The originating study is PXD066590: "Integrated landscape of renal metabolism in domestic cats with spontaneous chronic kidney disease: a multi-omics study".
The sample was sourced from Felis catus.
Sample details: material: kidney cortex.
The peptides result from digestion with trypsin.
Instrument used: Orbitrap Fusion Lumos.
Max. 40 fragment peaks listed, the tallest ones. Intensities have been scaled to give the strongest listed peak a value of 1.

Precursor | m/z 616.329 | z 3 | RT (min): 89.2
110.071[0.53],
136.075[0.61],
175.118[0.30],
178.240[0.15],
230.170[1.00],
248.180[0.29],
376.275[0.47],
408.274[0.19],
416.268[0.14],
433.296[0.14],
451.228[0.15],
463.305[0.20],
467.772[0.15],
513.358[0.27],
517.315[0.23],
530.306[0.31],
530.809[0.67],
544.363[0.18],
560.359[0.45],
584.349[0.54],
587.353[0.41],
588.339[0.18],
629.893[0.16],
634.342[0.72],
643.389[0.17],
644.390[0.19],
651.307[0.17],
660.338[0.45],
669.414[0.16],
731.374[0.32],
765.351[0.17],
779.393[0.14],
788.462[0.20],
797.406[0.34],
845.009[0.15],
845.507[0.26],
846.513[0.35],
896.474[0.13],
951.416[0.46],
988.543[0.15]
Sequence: [+229.1629]-SVEDAQEASLALTQR 99%
Elemental formula: C74[13C]4H132N21[15N]O29
Calculated mass: 1845.9635 Da
Bonds covered: 8 of 14
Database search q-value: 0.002
Neutral mass: 1845.965 Da
Stretches of unproven order: S1-V2, E3-D4, E7-A8, S9-L10, L12-Q14
What each peak is:
230.170 tag ion
660.338 b4
731.374 b5
175.118 y1
517.315 y4
788.462 y7
588.339 y5
988.543 y9
416.268 b2